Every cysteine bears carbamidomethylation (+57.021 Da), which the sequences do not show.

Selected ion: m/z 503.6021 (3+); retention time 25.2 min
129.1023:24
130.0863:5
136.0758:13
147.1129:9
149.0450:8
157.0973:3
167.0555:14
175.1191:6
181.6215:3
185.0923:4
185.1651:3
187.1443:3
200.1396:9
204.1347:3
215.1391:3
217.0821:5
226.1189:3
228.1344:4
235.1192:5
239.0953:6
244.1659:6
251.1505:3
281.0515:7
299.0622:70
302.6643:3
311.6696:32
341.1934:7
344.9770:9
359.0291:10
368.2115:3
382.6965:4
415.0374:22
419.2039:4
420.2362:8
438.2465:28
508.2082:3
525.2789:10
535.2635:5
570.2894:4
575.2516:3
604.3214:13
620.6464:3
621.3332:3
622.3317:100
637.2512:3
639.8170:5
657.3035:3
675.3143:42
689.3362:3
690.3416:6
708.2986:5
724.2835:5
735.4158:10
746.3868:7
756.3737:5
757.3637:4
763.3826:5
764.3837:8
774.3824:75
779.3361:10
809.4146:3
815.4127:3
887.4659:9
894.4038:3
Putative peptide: KAQMSEVLPSPHGK
ID confidence: near certain, 99%
Modified residues: none | Chemical formula: C65H109N19O20S | Monoisotopic mass: 1507.7817 Da | Precursor error: +1.8 ppm | Explained intensity: 60% | Residues whose order the peaks leave open: K1-A2, Q3-E6
Peaks accounted for:
129.1023:24 "y_1-H2O"
130.0863:5 "y_1-NH3"
136.0758:13 "none"
147.1129:9 "y_1"
149.0450:8 "none"
157.0973:3 "internal-PS-CO"
167.0555:14 "none"
175.1191:6 "none"
181.6215:3 "none"
185.0923:4 "internal-PS"
185.1651:3 "none"
187.1443:3 "none"
200.1396:9 "b_2"
204.1347:3 "y_2"
215.1391:3 "none"
217.0821:5 "internal-SE"
226.1189:3 "none"
228.1344:4 "none"
235.1192:5 "internal-PH"
239.0953:6 "none"
244.1659:6 "none"
251.1505:3 "none"
281.0515:7 "none"
299.0622:70 "none"
302.6643:3 "y_6-H2O++"
311.6696:32 "y_6++"
341.1934:7 "y_3"
344.9770:9 "none"
359.0291:10 "none"
368.2115:3 "y_7++"
382.6965:4 "none"
415.0374:22 "none"
419.2039:4 "internal-PSPH"
420.2362:8 "y_4-H2O"
438.2465:28 "y_4"
508.2082:3 "none"
525.2789:10 "y_5"
535.2635:5 "none"
570.2894:4 "none"
575.2516:3 "none"
604.3214:13 "y_6-H2O"
620.6464:3 "none"
621.3332:3 "none"
622.3317:100 "y_6"
637.2512:3 "none"
639.8170:5 "none"
657.3035:3 "b_6-H2O"
675.3143:42 "b_6"
689.3362:3 "none"
690.3416:6 "none"
708.2986:5 "none"
724.2835:5 "none"
735.4158:10 "y_7"
746.3868:7 "a_7"
756.3737:5 "b_7-H2O"
757.3637:4 "none"
763.3826:5 "none"
764.3837:8 "none"
774.3824:75 "b_7"
779.3361:10 "none"
809.4146:3 "none"
815.4127:3 "none"
887.4659:9 "b_8"
894.4038:3 "none"

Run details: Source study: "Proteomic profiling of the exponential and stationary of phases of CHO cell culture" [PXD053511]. Derived from Cricetulus griseus. Enzyme used for proteolysis: trypsin. Acquired on Orbitrap Eclipse with HCD.